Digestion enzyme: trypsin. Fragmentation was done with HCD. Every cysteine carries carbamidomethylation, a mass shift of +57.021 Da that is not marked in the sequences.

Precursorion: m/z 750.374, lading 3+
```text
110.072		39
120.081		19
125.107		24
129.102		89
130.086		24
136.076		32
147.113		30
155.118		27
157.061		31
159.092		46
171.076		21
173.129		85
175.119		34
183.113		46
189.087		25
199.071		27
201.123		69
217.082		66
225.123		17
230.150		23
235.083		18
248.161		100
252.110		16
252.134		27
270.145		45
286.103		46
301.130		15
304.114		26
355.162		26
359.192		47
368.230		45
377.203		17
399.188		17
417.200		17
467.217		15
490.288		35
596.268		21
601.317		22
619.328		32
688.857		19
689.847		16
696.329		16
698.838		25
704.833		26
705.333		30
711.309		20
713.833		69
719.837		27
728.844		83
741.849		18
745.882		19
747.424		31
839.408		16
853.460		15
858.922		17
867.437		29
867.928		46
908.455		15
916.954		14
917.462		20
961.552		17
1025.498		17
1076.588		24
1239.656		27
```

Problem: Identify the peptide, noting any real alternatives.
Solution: LSSEVGWNHYDTIKELETK (very high, 99%)

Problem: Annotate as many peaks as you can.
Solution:
imm H 110.072
y1-H2O 129.102
y1-NH3 130.086
imm Y 136.076
y1 147.113
imm W 159.092
a2 173.129
b2-H2O 183.113
internal-SE-CO 189.087
internal-SE-H2O 199.071
b2 201.123
internal-SE 217.082
y2-H2O 230.150
y2 248.161
internal-NH 252.110
b3-H2O 270.145
internal-SSE-H2O 286.103
internal-WN 301.130
internal-SSE 304.114
y3-H2O 359.192
y3 377.203
b4-H2O 399.188
b4 417.200
y4 490.288
y5-H2O 601.317
y5 619.328
y11 2+ 688.857
y12 2+ 745.882
y6 747.424
y14-NH3 2+ 858.922
y14 2+ 867.437
y15-NH3 2+ 908.455
y15 2+ 916.954
y15 2+ M+1 917.462
y8 961.552
y9 1076.588
y10 1239.656

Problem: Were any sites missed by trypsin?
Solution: 1 left uncut: after K14.

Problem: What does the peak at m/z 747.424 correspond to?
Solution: The ion observed at m/z 747.424 is y6. It represents the last 6 residues (KELETK), charge 1+.

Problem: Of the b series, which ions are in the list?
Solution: b2 and b4.